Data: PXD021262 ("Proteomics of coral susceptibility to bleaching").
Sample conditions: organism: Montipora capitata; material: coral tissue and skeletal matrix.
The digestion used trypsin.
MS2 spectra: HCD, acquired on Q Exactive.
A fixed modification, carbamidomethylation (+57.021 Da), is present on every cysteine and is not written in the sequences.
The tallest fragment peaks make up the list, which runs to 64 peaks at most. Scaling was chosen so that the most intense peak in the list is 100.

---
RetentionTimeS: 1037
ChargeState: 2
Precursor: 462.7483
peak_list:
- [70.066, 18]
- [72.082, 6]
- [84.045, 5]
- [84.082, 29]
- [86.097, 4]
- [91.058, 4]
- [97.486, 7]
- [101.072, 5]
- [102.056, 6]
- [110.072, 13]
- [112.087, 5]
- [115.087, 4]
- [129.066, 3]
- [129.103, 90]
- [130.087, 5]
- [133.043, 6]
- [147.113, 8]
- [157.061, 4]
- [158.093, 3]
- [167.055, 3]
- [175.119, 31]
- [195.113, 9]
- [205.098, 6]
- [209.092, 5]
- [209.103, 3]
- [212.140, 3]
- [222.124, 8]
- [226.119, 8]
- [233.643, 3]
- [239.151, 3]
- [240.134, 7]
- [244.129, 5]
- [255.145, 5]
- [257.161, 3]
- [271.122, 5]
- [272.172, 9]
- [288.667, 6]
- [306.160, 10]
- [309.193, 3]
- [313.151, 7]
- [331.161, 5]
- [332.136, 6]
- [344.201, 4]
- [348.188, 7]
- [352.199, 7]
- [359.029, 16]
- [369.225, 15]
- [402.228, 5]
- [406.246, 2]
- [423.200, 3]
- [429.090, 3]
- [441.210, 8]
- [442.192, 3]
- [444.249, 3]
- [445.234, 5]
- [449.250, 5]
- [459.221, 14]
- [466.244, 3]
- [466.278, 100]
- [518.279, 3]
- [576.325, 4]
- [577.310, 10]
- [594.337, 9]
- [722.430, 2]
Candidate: KDSQRYK
Match confidence: 0.75
Other contenders: KDSQYRK (0.10); something else (0.15)
Neutral mass: 923.482 Da
What each peak is under the best match:
m/z 84.045: Q-NH3 immonium
m/z 84.082: K-NH3 immonium
m/z 101.072: Q immonium
m/z 112.087: R-NH3 immonium
m/z 129.103: y1-H2O
m/z 130.087: y1-NH3
m/z 147.113: y1
m/z 226.119: b2-H2O
m/z 244.129: b2
m/z 313.151: b3-H2O
m/z 331.161: b3
m/z 441.210: b4-H2O
m/z 442.192: b4-NH3
m/z 449.250: y3-NH3
m/z 459.221: b4
m/z 466.278: y3
m/z 576.325: y4-H2O
m/z 577.310: y4-NH3
m/z 594.337: y4